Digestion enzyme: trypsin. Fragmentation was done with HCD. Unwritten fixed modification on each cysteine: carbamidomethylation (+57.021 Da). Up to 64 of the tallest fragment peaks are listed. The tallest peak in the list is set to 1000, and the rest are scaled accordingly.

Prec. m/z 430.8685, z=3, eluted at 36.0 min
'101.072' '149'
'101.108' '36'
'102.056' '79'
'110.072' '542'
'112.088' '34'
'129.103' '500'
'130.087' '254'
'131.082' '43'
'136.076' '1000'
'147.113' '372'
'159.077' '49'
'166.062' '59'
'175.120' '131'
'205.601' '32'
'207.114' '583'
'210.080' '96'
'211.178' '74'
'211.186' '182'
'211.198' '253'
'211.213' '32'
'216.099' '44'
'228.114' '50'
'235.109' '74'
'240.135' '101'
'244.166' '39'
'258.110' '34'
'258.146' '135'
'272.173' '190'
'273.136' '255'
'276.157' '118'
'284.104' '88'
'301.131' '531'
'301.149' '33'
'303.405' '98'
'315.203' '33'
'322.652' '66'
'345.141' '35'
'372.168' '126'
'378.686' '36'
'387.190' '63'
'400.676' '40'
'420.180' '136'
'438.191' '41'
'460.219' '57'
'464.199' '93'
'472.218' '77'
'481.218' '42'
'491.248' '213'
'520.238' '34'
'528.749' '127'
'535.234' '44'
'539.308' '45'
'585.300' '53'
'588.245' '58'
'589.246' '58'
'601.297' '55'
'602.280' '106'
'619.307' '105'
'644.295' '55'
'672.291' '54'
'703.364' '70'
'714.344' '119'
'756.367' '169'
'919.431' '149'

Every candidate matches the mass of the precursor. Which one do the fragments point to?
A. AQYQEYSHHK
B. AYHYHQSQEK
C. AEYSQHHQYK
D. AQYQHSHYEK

Answer: B

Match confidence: 0.99
Peak identities: 101.072 [immonium Q]; 101.108 [immonium K]; 102.056 [immonium E]; 110.072 [immonium H]; 129.103 [y1-18]; 130.087 [y1-17]; 136.076 [immonium Y]; 147.113 [y1]; 207.114 [a2]; 216.099 [internal-QS]; 235.109 [b2]; 258.110 [internal-QE]; 258.146 [y2-18]; 273.136 [internal-YH-28]; 276.157 [y2]; 301.131 [internal-YH]; 301.149 [y5-18^2]; 345.141 [internal-SQE]; 372.168 [b3]; 378.686 [y6^2]; 387.190 [y3-17]; 400.676 [b6^2]; 438.191 [internal-HYH]; 460.219 [y7^2]; 464.199 [internal-YHY]; 481.218 [internal-HQSQ]; 491.248 [y4]; 520.238 [y8-17^2]; 528.749 [y8^2]; 535.234 [b4]; 601.297 [y5-18]; 602.280 [y5-17]; 619.307 [y5]; 644.295 [a5]; 672.291 [b5]; 756.367 [y6]; 919.431 [y7]